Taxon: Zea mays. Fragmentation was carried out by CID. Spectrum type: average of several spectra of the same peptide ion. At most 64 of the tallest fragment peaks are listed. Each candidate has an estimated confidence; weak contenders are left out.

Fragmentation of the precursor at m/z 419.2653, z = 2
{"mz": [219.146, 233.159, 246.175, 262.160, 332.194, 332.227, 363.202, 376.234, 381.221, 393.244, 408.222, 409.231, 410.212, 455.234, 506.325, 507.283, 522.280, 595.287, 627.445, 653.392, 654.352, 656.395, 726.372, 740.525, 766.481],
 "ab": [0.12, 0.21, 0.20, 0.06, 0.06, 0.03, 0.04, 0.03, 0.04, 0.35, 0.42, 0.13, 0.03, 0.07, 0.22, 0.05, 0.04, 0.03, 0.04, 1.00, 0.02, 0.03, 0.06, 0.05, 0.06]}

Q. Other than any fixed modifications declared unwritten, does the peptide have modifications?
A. None to report.

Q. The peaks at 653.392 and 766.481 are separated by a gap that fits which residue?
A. The peaks are 113.089 apart, matching leucine or isoleucine (L/I) with residue mass 113.084.

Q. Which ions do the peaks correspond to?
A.
y2	246.18
b3	332.19
y3	393.24
int FIF	408.22
int FIF iso1	409.23
y4	506.33
int FIFV	507.28
y5	653.39
y6	766.48

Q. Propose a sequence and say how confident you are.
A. AIFIFVK, probability 99%

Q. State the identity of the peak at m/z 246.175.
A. Ion y2 is the peak at m/z 246.175: the last 2 residues (VK), charge 1+.